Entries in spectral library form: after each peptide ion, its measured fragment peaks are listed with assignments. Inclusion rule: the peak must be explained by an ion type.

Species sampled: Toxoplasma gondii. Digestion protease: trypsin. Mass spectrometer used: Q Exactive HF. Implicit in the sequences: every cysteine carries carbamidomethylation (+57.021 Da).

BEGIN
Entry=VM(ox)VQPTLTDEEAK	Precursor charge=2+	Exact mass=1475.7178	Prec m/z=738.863
* 1230.611 (27) y11
* 1131.540 (6) y10
* 1114.519 (18) y10-NH3
* 1113.532 (5) y10-H2O
* 1003.489 (100) y9
* 985.483 (7) y9-H2O
* 906.436 (5) y8
* 805.392 (6) y7
* 706.860 (2) parent-CH4SO(2+)
* 692.305 (8) y6
* 657.305 (4) internal PTLTDE
* 591.260 (6) y5
* 557.271 (4) y10-H2O(2+)
* 528.263 (3) internal PTLTD
* 502.248 (3) y9(2+)
* 476.230 (8) y4
* 474.235 (6) b4
* 458.221 (2) y4-H2O
* 446.240 (2) a4
* 410.237 (4) b4-CH4SO
* 375.167 (6) internal M(ox)VQ
* 346.178 (28) b3
* 318.184 (2) a3
* 282.179 (3) b3-CH4SO
* 247.110 (61) b2
* 228.132 (8) internal VQ
* 219.115 (4) a2
* 218.149 (5) y2
* 183.112 (5) b2-CH4SO
* 147.111 (2) y1
* 129.102 (2) y1-H2O
END
How sure: confident, 99%